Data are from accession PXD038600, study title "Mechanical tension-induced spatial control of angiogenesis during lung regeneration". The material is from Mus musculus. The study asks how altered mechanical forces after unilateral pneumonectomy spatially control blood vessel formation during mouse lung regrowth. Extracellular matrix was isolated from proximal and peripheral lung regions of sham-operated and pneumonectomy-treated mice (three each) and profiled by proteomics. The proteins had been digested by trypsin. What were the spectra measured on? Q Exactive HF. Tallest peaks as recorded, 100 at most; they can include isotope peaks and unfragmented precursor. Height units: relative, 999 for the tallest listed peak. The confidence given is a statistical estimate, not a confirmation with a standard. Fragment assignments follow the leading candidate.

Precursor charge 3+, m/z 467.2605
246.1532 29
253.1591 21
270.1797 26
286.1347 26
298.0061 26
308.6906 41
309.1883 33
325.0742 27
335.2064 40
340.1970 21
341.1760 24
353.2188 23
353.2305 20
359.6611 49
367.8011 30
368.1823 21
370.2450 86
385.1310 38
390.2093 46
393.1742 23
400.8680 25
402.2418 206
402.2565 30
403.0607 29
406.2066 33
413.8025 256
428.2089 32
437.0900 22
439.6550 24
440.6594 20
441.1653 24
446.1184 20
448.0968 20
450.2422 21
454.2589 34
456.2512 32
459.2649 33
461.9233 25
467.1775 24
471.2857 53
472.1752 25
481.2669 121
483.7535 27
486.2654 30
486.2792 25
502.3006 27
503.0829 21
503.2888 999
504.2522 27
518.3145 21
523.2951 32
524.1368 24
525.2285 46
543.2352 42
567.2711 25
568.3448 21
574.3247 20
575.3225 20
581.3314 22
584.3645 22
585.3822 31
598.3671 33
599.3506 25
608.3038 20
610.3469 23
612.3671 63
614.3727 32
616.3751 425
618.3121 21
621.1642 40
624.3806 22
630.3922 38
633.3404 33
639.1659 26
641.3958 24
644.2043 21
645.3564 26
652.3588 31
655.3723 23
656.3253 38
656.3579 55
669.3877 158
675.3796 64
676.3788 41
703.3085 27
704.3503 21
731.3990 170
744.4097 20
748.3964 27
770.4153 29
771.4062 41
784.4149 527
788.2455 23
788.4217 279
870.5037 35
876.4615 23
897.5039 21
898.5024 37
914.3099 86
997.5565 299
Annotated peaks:
308.6906,y5++
353.2188,b3-NH3
370.2450,b3
402.2418,y3
428.2089,internal QELG
486.2654,y4-NH3
503.2888,y4
598.3671,y5-H2O
599.3506,y5-NH3
612.3671,b5
616.3751,y5
641.3958,a6
652.3588,b6-NH3
669.3877,b6
731.3990,y6
770.4153,y7-H2O
784.4149,b7
788.4217,y7
897.5039,b8
Best match: KIQELGDITNLR (confidence 90%)
Formula: C60H106N18O20
Monoisotopic mass: 1398.7831 Da
Precursor mass error: -16.7 ppm
Bond coverage: 6 of 11
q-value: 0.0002
Organism: Mus musculus
Observed mass: 1398.760 Da
Stretches of unproven order: K1-Q3, E4-L5, N10-R12